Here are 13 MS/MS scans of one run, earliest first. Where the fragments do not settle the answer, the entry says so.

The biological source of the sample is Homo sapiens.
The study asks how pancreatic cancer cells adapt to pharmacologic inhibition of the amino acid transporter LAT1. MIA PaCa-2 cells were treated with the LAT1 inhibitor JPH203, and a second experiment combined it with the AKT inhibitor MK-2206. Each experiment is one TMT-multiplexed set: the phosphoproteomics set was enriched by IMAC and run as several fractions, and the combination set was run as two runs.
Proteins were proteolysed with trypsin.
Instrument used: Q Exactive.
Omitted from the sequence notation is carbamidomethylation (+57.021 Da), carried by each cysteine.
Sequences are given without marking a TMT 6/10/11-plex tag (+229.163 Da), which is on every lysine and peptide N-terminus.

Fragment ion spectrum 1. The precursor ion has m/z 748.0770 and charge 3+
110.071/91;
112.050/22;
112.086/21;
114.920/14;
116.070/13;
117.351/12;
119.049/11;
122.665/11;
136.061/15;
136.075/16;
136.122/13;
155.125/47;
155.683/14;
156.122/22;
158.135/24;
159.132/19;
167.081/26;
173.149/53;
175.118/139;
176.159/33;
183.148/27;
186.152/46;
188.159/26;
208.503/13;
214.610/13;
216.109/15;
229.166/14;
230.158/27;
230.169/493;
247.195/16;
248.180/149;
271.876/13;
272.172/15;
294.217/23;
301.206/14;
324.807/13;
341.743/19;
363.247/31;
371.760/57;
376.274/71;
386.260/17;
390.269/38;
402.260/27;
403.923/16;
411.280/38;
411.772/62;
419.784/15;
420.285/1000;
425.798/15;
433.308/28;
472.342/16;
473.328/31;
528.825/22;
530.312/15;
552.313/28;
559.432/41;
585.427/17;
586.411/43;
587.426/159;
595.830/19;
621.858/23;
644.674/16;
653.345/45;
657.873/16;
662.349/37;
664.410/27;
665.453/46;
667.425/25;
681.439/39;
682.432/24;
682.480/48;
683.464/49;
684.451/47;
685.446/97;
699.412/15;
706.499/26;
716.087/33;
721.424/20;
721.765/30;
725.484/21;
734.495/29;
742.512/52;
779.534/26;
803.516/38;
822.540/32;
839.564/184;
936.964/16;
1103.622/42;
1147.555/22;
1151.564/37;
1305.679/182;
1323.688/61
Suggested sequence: KFS(ph)AGGDSDPPLKR, 0.99
Ions assigned: 420.29 is y_5(2+), 230.17 is cleaved tag, 839.56 is y_5, 1305.68 is b_9-H3PO4, 587.43 is b_1, 175.12 is y_1, 411.77 is y_5-NH3(2+), 371.76 is y_4(2+), 742.51 is y_4, 665.45 is PPLK internal, 653.35 is b_9-H3PO4(2+), 1103.62 is b_7-H3PO4, 559.43 is a_1, 803.52 is b_3-H3PO4, 822.54 is y_5-NH3, 363.25 is y_4-NH3(2+), 734.50 is b_2, 552.31 is b_7-H3PO4(2+), 402.26 is b_3-H3PO4(2+), 706.50 is a_2, 294.22 is b_1(2+), 112.09 is Imm-R-NH3, 725.48 is y_4-NH3, 595.83 is b_8-H3PO4(2+)

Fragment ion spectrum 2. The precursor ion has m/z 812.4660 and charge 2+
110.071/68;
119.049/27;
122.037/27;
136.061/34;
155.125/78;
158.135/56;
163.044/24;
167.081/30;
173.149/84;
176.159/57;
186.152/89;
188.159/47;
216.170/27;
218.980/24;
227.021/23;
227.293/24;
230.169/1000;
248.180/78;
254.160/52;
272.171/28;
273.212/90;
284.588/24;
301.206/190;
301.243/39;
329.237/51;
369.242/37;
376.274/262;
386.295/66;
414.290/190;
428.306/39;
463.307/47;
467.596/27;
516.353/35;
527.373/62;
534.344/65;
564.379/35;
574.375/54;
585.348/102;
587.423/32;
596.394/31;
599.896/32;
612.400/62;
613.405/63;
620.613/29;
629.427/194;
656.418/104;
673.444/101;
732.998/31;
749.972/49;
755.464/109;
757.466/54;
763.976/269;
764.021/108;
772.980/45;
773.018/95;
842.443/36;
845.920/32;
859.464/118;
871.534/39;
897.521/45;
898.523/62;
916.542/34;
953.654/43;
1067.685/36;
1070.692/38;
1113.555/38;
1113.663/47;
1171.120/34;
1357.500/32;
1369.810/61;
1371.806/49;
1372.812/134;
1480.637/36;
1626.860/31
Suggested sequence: ALLETAS(ph)PRK, 0.98
Ions assigned: 230.17 is cleaved tag, 376.27 is y_1, 629.43 is y_3, 414.29 is b_2, 301.21 is b_1, 656.42 is b_4, 273.21 is a_1, 386.30 is a_2, 527.37 is b_3, 612.40 is y_3-NH3, 757.47 is b_5, 897.52 is b_7-H3PO4

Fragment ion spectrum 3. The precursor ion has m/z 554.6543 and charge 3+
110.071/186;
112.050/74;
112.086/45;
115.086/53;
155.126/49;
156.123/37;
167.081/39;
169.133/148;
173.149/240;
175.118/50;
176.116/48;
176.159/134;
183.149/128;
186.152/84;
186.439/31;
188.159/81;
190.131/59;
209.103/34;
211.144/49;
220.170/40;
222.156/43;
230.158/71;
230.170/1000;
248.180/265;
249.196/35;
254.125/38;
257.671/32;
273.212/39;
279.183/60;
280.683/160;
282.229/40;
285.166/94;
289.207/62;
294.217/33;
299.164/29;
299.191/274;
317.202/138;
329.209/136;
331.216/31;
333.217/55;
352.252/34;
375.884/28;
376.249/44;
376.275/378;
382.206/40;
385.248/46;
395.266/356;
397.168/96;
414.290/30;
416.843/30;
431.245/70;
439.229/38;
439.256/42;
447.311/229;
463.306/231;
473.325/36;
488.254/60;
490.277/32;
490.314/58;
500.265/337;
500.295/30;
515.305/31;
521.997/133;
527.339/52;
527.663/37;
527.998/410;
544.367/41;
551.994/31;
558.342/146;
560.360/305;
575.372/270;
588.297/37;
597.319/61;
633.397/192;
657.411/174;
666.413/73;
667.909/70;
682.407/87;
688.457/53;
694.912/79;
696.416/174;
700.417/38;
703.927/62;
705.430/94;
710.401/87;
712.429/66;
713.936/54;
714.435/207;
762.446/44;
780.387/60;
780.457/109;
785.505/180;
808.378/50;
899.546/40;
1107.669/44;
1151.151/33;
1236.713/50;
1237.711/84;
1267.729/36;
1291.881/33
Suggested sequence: S(ph)PLRNPLQAK, 0.99
Ions assigned: 230.17 is cleaved tag, 376.28 is y_1, 575.37 is y_3, 447.31 is y_2, 633.40 is y_9(2+), 785.51 is y_5, 558.34 is y_3-NH3, 522.00 is p-H3PO4(3+), 397.17 is b_1, 333.22 is b_4-H3PO4(2+), 688.46 is y_4, 112.09 is Imm-R-NH3, 899.55 is y_6, 382.21 is b_4(2+), 439.23 is b_5(2+)

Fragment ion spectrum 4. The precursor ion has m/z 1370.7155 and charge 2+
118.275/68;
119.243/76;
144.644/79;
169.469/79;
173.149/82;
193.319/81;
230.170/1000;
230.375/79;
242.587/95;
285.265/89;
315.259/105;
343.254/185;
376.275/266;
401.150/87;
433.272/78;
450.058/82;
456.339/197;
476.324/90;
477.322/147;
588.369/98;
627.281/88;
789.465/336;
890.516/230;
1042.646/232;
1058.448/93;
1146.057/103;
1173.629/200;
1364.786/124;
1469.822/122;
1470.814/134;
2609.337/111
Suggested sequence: ILCKS(ph)PQSDPADTPTNTK, 0.75; alternatively ILCKSPQS(ph)DPADTPTNTK, 0.15
Ions assigned (top candidate): 230.17 is cleaved tag, 789.47 is y_5, 376.28 is y_1, 1042.65 is b_5-H3PO4, 890.52 is y_6, 1173.63 is y_9, 456.34 is b_2, 343.25 is b_1, 477.32 is y_2, 1470.81 is b_9-H3PO4 isotope, 1469.82 is b_9-H3PO4, 315.26 is a_1, 588.37 is a_3

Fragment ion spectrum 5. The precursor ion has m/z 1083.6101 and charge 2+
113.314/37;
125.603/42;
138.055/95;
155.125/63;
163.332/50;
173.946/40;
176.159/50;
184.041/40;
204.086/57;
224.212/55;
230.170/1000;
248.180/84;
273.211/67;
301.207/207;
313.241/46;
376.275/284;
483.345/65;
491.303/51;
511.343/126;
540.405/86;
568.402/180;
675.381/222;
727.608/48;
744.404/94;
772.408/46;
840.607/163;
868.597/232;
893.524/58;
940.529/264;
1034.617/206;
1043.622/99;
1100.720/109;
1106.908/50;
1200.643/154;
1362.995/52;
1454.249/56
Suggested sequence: APLKPYPVS(ph)PSDK, 0.98
Ions assigned: 230.17 is cleaved tag, 376.28 is y_1, 940.53 is y_7-H3PO4, 868.60 is b_4, 675.38 is y_4, 301.21 is b_1, 1034.62 is p-H3PO4(2+), 568.40 is PLK internal, 840.61 is a_4, 1200.64 is y_9-H3PO4, 511.34 is b_3, 744.40 is y_5-H3PO4, 273.21 is a_1, 483.35 is a_3, 491.30 is y_2

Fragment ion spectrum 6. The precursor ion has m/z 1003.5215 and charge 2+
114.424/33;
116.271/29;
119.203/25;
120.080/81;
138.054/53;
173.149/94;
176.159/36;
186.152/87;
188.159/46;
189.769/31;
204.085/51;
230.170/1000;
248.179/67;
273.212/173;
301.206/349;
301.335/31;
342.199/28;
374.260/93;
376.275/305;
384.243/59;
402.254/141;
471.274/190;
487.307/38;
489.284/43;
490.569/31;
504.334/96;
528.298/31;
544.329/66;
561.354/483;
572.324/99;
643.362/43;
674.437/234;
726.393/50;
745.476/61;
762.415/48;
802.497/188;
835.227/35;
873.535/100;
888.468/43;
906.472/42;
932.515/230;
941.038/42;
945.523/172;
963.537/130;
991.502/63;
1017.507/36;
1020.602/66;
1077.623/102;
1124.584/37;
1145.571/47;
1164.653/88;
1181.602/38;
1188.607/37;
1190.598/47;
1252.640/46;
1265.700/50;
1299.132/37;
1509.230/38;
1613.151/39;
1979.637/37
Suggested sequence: ATST(ph)ATSGFAGAIGQK, 0.90; alternatively ATS(ph)TATSGFAGAIGQK, 0.05
Ions assigned (top candidate): 230.17 is cleaved tag, 561.35 is y_3, 301.21 is b_1, 376.28 is y_1, 674.44 is y_4, 471.27 is b_3-H2O, 802.50 is y_6, 273.21 is a_1, 402.25 is b_2, 1077.62 is y_9, 873.54 is y_7, 572.32 is b_4-H3PO4, 504.33 is y_2, 374.26 is a_2, 1164.65 is y_10, 120.08 is Imm-F, 544.33 is y_3-NH3, 1020.60 is y_8, 745.48 is y_5, 384.24 is b_2-H2O, 1265.70 is y_11, 489.28 is b_3, 888.47 is b_8-H3PO4, 643.36 is b_5-H3PO4, 487.31 is y_2-NH3

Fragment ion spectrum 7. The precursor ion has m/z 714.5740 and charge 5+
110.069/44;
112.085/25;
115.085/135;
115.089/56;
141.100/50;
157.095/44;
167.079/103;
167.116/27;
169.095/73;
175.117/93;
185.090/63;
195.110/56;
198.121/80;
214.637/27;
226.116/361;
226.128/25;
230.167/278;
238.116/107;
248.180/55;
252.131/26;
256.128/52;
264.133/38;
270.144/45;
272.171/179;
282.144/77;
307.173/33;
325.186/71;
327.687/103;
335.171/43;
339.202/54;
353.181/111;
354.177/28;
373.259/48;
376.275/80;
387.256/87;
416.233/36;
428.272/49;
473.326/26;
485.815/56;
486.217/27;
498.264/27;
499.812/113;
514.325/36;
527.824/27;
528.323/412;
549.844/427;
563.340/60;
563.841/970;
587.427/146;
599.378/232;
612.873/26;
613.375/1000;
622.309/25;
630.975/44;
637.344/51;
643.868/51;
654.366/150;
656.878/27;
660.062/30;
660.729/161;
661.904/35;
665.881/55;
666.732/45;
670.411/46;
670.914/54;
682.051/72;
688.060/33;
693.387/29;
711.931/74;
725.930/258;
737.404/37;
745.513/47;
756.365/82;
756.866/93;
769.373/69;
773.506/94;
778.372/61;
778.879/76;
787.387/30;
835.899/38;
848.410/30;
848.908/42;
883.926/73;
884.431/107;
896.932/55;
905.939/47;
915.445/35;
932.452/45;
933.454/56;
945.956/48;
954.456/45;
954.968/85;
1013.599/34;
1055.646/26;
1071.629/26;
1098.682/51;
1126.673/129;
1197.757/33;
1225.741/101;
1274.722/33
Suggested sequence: KWPQGAVPQLPPSAPATSEMTTT(ph)PERPR, 0.85
Ions assigned: 613.38 is b_7(2+), 563.84 is b_6(2+), 528.32 is b_5(2+), 226.12 is PQ internal, 230.17 is cleaved tag, 725.93 is b_9(2+), 272.17 is y_2, 654.37 is y_5, 587.43 is b_1, 1126.67 is b_6, 499.81 is b_4(2+), 353.18 is PPSA internal, 238.12 is PSA-H2O internal, 327.69 is y_5(2+), 1225.74 is b_7, 773.51 is b_2, 175.12 is y_1, 387.26 is b_2(2+), 198.12 is PQ-CO internal, 282.14 is PPS internal, 778.88 is y_14-H3PO4(2+) isotope, 325.19 is VPQ internal, 185.09 is PS internal, 778.37 is y_14-H3PO4(2+), 195.11 is PP internal, 339.20 is PQL internal, 256.13 is PSA internal, 637.34 is y_5-NH3, 1098.68 is a_6, 428.27 is y_3, 905.94 is y_17-H3PO4(2+), 745.51 is a_2, 270.14 is PAT internal, 954.46 is y_18-H3PO4(2+), 157.10 is PS-CO internal, 264.13 is PPS-H2O internal, 737.40 is y_6-H3PO4, 661.90 is b_8(2+), 354.18 is PQGA internal, 214.64 is y_3(2+), 486.22 is PATSE internal, 167.12 is PP-CO internal, 252.13 is PAT-H2O internal, 1055.65 is b_5

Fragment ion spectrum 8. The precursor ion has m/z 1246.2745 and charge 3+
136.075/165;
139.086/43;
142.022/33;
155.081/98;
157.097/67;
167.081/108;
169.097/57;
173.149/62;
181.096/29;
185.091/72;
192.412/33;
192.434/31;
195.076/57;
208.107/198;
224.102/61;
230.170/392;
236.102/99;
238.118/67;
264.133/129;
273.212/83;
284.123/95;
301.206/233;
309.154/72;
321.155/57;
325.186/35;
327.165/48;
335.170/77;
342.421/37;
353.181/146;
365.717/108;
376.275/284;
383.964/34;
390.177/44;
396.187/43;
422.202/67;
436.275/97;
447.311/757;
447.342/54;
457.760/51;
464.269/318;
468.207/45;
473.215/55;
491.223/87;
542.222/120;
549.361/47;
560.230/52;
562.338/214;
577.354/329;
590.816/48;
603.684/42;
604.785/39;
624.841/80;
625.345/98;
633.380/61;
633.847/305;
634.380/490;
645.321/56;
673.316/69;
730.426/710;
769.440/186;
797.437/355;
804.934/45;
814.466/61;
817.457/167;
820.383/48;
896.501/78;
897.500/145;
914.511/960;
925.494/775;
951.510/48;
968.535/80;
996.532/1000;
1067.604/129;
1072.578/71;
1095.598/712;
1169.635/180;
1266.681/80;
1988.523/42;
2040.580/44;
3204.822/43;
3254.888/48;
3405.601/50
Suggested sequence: AYLGYQAVPSGSSGSLSTSSSSS(ph)PPGTPSPADAK, 0.20; alternatively AYLGYQAVPS(ph)GSSGSLSTSSSSSPPGTPSPADAK, 0.15; alternatively AYLGYQAVPSGS(ph)SGSLSTSSSSSPPGTPSPADAK, 0.10; alternatively AYLGYQAVPSGSS(ph)GSLSTSSSSSPPGTPSPADAK, 0.10
Ions assigned (top candidate): 996.53 is b_7, 914.51 is y_7, 925.49 is b_6, 447.31 is y_2, 1095.60 is b_8, 730.43 is y_5, 634.38 is b_4, 230.17 is cleaved tag, 797.44 is b_5, 577.35 is b_3, 464.27 is b_2, 633.85 is y_11(2+), 376.28 is y_1, 301.21 is b_1, 562.34 is y_3, 769.44 is a_5, 1169.64 is y_10, 817.46 is y_6, 136.08 is Imm-Y, 353.18 is PPGT internal, 897.50 is a_6, 1067.60 is a_8, 167.08 is PS-H2O internal, 365.72 is y_5(2+), 625.35 is y_11-H2O(2+) isotope, 155.08 is PG internal, 436.28 is a_2, 284.12 is PAD internal, 273.21 is a_1, 1266.68 is y_11, 624.84 is y_11-H2O(2+), 968.54 is a_7, 896.50 is y_7-H2O, 185.09 is PS internal, 1072.58 is y_9, 157.10 is PS-CO internal, 633.38 is y_4, 169.10 is PA internal, 457.76 is y_7(2+), 549.36 is a_3, 468.21 is PSPAD internal

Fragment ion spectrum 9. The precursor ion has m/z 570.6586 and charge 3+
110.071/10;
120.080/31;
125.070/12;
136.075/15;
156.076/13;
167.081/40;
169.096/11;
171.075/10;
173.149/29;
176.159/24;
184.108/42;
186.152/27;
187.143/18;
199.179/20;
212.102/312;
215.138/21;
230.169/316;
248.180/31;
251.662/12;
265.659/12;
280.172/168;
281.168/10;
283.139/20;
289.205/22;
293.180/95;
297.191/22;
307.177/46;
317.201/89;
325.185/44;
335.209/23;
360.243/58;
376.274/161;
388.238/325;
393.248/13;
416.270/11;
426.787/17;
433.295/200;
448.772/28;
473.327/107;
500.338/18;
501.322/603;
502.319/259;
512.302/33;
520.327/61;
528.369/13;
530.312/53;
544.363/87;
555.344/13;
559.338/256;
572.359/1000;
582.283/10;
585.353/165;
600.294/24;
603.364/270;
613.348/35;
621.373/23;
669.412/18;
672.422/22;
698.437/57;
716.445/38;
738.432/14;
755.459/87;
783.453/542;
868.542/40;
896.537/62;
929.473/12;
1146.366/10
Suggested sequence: SALAPNLLTS(ph)GK, 0.98
Ions assigned: 572.36 is b_4, 501.32 is b_3, 783.45 is b_6, 388.24 is b_2, 230.17 is cleaved tag, 212.10 is PN internal, 603.36 is y_4-H3PO4, 502.32 is y_3-H3PO4, 433.30 is y_2, 376.27 is y_1, 473.33 is a_3, 317.20 is b_1, 544.36 is a_4, 755.46 is a_6, 896.54 is b_7, 360.24 is a_2, 325.19 is PNL internal, 184.11 is PN-CO internal, 868.54 is a_7, 716.45 is y_5-H3PO4, 600.29 is y_3, 289.21 is a_1, 215.14 is LT internal, 283.14 is APN internal, 669.41 is b_5, 187.14 is LT-CO internal, 251.66 is y_3-H3PO4(2+), 169.10 is AP internal, 416.27 is y_2-NH3, 582.28 is y_3-H2O

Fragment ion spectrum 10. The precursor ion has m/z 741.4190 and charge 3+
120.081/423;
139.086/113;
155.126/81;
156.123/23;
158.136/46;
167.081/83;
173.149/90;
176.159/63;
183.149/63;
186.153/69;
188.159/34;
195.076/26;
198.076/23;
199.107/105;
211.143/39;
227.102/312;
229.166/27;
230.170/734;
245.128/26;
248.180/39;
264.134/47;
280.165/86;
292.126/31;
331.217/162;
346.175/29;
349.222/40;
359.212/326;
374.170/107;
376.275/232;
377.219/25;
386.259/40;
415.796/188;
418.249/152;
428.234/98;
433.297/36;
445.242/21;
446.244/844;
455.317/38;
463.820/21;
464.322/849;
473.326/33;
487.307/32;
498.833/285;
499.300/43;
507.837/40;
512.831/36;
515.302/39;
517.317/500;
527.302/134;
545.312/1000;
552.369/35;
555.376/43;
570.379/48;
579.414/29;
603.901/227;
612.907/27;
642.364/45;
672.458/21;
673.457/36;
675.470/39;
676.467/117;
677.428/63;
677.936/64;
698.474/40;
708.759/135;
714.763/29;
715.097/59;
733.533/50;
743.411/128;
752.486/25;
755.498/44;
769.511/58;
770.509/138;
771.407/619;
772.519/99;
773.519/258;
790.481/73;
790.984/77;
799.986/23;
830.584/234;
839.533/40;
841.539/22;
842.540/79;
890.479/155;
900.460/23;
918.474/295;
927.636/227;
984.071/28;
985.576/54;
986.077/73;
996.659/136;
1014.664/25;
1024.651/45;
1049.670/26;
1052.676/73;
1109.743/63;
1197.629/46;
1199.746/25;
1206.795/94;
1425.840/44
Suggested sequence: ESVPEFPLS(ph)PPKK, 0.99
Ions assigned: 545.31 is b_3, 464.32 is y_4(2+), 446.24 is b_2, 230.17 is cleaved tag, 771.41 is b_5, 517.32 is a_3, 120.08 is Imm-F, 359.21 is b_1, 227.10 is PE internal, 918.47 is b_6, 498.83 is y_5-H3PO4(2+), 830.58 is y_3, 376.28 is y_1, 603.90 is y_7-H3PO4(2+), 927.64 is y_4, 415.80 is y_3(2+), 331.22 is a_1, 890.48 is a_6, 418.25 is a_2, 996.66 is y_5-H3PO4, 708.76 is p-H3PO4(3+), 527.30 is b_3-H2O, 743.41 is a_5, 374.17 is PEF internal, 199.11 is PE-CO internal, 428.23 is b_2-H2O, 1206.80 is y_7-H3PO4, 790.98 is y_10-H3PO4(2+) isotope, 790.48 is y_10-H3PO4(2+), 1109.74 is y_6-H3PO4, 183.15 is PL-CO internal, 733.53 is y_2, 1197.63 is b_9-H3PO4, 642.36 is b_4, 555.38 is y_6-H3PO4(2+), 211.14 is PL internal, 455.32 is PK internal, 552.37 is PPK internal, 245.13 is FP internal, 900.46 is b_6-H2O

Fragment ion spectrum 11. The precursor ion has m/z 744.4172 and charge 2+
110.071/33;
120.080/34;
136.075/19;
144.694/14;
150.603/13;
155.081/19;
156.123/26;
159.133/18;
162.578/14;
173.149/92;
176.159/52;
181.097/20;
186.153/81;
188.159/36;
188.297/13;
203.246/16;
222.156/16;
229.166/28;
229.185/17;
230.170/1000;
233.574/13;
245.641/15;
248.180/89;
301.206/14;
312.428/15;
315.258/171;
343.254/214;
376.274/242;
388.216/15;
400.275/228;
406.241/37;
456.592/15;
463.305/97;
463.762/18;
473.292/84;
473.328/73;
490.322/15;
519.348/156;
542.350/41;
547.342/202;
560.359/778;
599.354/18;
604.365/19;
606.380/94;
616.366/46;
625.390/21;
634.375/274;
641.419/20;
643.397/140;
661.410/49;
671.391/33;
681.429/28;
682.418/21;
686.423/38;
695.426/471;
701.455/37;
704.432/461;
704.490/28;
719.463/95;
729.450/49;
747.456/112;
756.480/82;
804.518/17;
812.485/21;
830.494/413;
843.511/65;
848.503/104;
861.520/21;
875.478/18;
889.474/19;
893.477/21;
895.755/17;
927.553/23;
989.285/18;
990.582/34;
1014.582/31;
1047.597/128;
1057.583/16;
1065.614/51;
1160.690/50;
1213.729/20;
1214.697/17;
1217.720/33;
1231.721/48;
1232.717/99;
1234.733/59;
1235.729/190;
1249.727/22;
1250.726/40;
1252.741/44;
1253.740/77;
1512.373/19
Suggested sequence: LGFSLT(ph)PSK, 0.99
Ions assigned: 230.17 is cleaved tag, 560.36 is y_3, 695.43 is p-H3PO4(2+), 830.49 is b_6-H3PO4, 634.38 is b_4, 376.27 is y_1, 400.28 is b_2, 343.25 is b_1, 547.34 is b_3, 315.26 is a_1, 519.35 is a_3, 643.40 is y_4-H3PO4, 1047.60 is y_8-H3PO4, 747.46 is b_5, 463.31 is y_2, 719.46 is a_5, 606.38 is a_4, 756.48 is y_5-H3PO4, 843.51 is y_6-H3PO4, 729.45 is b_5-H2O, 616.37 is b_4-H2O, 542.35 is y_3-H2O, 120.08 is Imm-F, 990.58 is y_7-H3PO4, 1014.58 is b_8-H3PO4, 927.55 is b_7-H3PO4

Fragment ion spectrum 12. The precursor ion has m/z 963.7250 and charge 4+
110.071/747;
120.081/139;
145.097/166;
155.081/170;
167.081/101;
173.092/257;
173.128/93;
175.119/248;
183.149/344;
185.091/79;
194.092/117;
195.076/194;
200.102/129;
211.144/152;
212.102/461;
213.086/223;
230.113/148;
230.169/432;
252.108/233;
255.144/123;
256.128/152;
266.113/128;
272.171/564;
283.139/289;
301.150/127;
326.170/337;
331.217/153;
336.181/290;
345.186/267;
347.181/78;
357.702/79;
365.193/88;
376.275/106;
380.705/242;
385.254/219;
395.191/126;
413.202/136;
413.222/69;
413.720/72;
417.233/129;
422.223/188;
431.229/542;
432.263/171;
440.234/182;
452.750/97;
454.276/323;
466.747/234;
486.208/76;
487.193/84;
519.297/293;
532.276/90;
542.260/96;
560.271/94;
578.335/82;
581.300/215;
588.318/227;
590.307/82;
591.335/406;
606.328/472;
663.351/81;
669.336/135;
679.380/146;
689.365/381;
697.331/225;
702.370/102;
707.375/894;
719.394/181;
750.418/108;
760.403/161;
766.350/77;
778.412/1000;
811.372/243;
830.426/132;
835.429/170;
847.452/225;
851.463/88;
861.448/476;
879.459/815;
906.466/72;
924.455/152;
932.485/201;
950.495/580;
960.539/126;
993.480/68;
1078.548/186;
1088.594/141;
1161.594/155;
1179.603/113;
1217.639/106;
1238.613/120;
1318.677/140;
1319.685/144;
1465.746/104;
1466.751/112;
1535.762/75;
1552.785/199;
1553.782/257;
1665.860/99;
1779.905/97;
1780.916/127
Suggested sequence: TTSSTATAQTVPIDSFHNLSFTEQIQQHS(ph)LPR, 0.99
Ions assigned: 778.41 is b_6, 707.38 is b_5, 879.46 is b_7, 110.07 is Imm-H, 950.50 is b_8, 272.17 is y_2, 861.45 is b_7-H2O, 606.33 is b_4, 212.10 is QT-H2O internal, 230.17 is cleaved tag, 591.34 is y_5-H3PO4, 689.37 is b_5-H2O, 183.15 is PI-CO internal, 326.17 is PID internal, 454.28 is y_4-H3PO4, 519.30 is b_3, 283.14 is TAQ-H2O internal, 173.09 is TA internal, 1553.78 is y_13-H3PO4 isotope, 175.12 is y_1, 252.11 is HN internal, 588.32 is b_4-H2O, 697.33 is PIDSFH internal, 847.45 is y_7-H3PO4, 385.25 is y_3, 932.49 is b_8-H2O, 1552.79 is y_13-H3PO4, 1078.55 is b_9, 719.39 is y_6-H3PO4, 432.26 is b_2, 155.08 is TA-H2O internal, 145.10 is TA-CO internal, 760.40 is b_6-H2O, 1161.59 is b_10-H2O, 331.22 is b_1, 211.14 is PI internal, 230.11 is QT internal, 679.38 is a_5, 1319.69 is y_11-H3PO4 isotope, 1088.59 is y_9-H3PO4, 1318.68 is y_11-H3PO4, 120.08 is Imm-F, 413.20 is PIDS internal, 200.10 is AQ internal, 1780.92 is y_15-H3PO4 isotope, 301.15 is TAQ internal, 960.54 is y_8-H3PO4, 255.14 is y_2-NH3, 1238.61 is y_21-H3PO4(2+), 1179.60 is b_10, 1466.75 is y_12-H3PO4 isotope, 750.42 is a_6, 1217.64 is y_10-H3PO4, 1465.75 is y_12-H3PO4, 1665.86 is y_14-H3PO4, 1779.91 is y_15-H3PO4, 560.27 is PIDSF internal, 851.46 is a_7, 365.19 is HNL internal, 487.19 is DSFH internal, 578.34 is a_4, 486.21 is SFHN internal

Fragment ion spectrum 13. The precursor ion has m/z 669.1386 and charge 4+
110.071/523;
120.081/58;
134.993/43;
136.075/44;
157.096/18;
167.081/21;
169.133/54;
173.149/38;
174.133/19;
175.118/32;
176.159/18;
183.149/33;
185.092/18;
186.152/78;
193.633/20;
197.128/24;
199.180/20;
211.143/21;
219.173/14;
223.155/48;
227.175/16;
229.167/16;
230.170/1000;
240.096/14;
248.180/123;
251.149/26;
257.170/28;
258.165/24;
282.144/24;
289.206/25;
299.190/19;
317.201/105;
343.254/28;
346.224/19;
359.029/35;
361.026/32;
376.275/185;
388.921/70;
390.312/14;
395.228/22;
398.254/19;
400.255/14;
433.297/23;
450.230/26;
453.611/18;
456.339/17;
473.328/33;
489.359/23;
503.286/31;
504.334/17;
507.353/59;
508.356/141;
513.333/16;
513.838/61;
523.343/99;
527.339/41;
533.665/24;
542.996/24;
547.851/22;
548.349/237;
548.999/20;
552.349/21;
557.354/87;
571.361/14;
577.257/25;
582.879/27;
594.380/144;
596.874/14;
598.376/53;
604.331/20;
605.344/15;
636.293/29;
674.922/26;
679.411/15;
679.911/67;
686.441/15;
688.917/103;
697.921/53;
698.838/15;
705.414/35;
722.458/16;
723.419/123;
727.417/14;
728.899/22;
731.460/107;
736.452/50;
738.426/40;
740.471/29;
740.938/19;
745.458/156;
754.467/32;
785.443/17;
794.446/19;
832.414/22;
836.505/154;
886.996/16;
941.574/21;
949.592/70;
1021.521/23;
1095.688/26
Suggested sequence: SPLAAKS(ph)PPSLHLLEAFK, 0.98
Ions assigned: 230.17 is cleaved tag, 110.07 is Imm-H, 548.35 is b_7-H3PO4(2+), 376.28 is y_1, 745.46 is b_11-H3PO4(2+), 836.51 is y_5, 594.38 is y_3, 723.42 is y_4, 317.20 is b_1, 688.92 is b_10-H3PO4(2+), 523.34 is y_2, 949.59 is y_6, 513.84 is b_6(2+), 120.08 is Imm-F, 598.38 is b_4, 223.16 is LH-CO internal, 527.34 is b_3, 705.41 is y_4-H2O, 183.15 is PL-CO internal, 1095.69 is b_7-H3PO4, 251.15 is LH internal, 289.21 is a_1, 282.14 is PPS internal, 395.23 is PPSL internal, 728.90 is b_10-H2O(2+), 167.08 is PS-H2O internal, 211.14 is PL internal, 199.18 is LL-CO internal, 740.94 is y_11(2+), 794.45 is b_11(2+), 185.09 is PS internal, 157.10 is PS-CO internal, 785.44 is b_11-H2O(2+), 227.18 is LL internal, 596.87 is b_8-H3PO4(2+)